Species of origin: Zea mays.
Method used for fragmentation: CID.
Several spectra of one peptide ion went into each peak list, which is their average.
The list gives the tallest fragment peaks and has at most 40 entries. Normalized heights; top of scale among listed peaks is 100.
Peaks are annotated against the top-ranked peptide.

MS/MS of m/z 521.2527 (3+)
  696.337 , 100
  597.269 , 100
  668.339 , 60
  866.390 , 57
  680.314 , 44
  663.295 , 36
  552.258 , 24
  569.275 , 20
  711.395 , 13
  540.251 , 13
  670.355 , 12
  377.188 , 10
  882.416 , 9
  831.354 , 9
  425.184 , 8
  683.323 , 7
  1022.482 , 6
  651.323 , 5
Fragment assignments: 377.188 -> b3; 425.184 -> y6-NH3^2+; 540.251 -> b4; 552.258 -> y4; 569.275 -> a5; 597.269 -> b5; 663.295 -> y5-NH3; 668.339 -> a6; 680.314 -> y5; 696.337 -> b6; 866.390 -> y6; 882.416 -> b7; 1022.482 -> y8
Proposed peptide: RGYYGVWQEFEK
Assignment confidence: very strong
Mods: none
Calculated monoisotopic mass: 1560.7361 Da
Share of listed intensity explained: 91%
Bond coverage: 6 of 11